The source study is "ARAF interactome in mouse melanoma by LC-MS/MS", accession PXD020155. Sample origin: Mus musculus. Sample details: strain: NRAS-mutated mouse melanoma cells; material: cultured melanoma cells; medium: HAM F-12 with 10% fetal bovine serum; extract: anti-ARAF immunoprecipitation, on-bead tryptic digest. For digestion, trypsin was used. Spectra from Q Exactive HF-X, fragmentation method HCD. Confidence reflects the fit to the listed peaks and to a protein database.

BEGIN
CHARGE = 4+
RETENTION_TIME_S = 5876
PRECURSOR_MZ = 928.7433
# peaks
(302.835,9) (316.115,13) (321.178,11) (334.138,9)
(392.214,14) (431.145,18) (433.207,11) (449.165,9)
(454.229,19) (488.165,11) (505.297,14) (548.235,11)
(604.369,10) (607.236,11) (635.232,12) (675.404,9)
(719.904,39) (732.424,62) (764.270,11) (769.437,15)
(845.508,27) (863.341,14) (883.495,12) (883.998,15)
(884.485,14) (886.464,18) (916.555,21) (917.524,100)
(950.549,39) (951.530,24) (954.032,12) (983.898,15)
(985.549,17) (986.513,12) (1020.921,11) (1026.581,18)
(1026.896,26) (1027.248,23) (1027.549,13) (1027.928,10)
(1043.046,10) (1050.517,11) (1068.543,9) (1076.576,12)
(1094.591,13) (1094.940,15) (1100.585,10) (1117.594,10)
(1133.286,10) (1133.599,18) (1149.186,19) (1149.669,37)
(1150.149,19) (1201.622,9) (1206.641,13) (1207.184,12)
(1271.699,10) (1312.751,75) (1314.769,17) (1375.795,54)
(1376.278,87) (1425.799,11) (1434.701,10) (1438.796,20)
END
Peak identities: 917.524 y26(3+); 1312.751 y14; 732.424 y8; 1375.795 y26(2+); 950.549 y27(3+); 845.508 y9; 916.555 y10; 454.229 int. PIQD; 1149.186 y22(2+); 1026.581 y29(3+); 431.145 b4; 392.214 y4; 863.341 b8; 505.297 y5; 1094.591 y31(3+); 316.115 b3; 635.232 b6; 433.207 int. GFEV; 321.178 y3; 488.165 b5; 607.236 a6; 764.270 b7; 604.369 y6; 449.165 int. EDGF; 675.404 y7; 334.138 int. GFE
Proposed sequence: ADEDGFEVVPIQDPVKYRILDPEGLALGAVIASSK
Confidence in the match: confident
Bonds covered: 17 of 34
Protein: pre-rRNA 2'-O-ribose RNA methyltransferase FTSJ3 (Ftsj3, Q9DBE9)
Protein positions: 635-669
Species: Mus musculus
Precursor neutral mass: 3710.944 Da
Residues the ladder does not order: A1-E3, P10-D13, P14-D21, P22-L25, S33-K35